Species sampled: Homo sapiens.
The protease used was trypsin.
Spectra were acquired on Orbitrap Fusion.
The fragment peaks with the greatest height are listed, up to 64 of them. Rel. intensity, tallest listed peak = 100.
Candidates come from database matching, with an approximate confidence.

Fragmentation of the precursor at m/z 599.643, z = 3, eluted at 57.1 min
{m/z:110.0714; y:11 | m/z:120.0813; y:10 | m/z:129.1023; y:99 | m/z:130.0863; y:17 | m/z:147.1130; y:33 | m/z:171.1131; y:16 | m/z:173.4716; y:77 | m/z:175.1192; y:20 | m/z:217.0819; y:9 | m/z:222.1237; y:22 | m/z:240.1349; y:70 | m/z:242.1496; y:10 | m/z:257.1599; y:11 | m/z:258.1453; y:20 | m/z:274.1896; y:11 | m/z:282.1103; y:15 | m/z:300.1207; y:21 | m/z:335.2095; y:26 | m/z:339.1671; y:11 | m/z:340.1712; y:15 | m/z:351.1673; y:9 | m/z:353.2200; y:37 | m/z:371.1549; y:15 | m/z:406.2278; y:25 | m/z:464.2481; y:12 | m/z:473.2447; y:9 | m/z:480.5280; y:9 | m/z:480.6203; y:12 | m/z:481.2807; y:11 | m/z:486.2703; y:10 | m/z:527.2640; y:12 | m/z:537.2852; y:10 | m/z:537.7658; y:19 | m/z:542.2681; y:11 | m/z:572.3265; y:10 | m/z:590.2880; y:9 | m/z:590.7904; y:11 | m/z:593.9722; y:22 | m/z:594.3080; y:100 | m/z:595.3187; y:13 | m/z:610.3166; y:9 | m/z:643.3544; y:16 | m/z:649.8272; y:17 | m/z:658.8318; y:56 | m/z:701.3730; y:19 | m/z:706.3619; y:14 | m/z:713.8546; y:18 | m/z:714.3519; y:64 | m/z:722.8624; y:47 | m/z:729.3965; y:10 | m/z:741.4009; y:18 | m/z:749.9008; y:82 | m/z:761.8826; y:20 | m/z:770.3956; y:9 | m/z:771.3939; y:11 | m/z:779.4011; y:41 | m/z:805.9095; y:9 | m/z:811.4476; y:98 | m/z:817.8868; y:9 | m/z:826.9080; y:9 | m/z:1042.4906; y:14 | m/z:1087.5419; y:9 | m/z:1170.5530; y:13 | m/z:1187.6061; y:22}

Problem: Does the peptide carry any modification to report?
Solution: Yes, the peptide bears cyclisation to pyroglutamate on the N-terminus.

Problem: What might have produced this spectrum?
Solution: [Gln->pyro-Glu]-QKLQELEQQREEQK, 0.99

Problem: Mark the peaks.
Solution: 129.10 -> y1-H2O+ | 130.09 -> y1-NH3+ | 147.11 -> y1+ | 222.12 -> b2-H2O+ | 240.13 -> b2+ | 242.15 -> internal-LQ | 257.16 -> y2-H2O+ | 258.15 -> y2-NH3+ | 335.21 -> b3-H2O+ | 353.22 -> b3+ | 464.25 -> b4-NH3+ | 473.24 -> y7++ | 481.28 -> b4+ | 537.77 -> y8++ | 542.27 -> internal-EQQR | 593.97 -> prec-NH3+++ | 594.31 -> y9++ | 610.32 -> b5+ | 649.83 -> y10-H2O++ | 658.83 -> y10++ | 713.85 -> y11-H2O++ | 714.35 -> y11-NH3++ | 722.86 -> y11++ | 761.88 -> b12++ | 770.40 -> y12-H2O++ | 779.40 -> y12++ | 1187.61 -> y9+

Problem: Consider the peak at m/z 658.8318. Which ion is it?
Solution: The peak at m/z 658.8318 belongs to y10++, i.e. the last 10 residues (ELEQQREEQK), charge 2+.

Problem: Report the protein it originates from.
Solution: A-kinase anchor protein 17A (AKAP17A, Q02040), residues 276 to 289.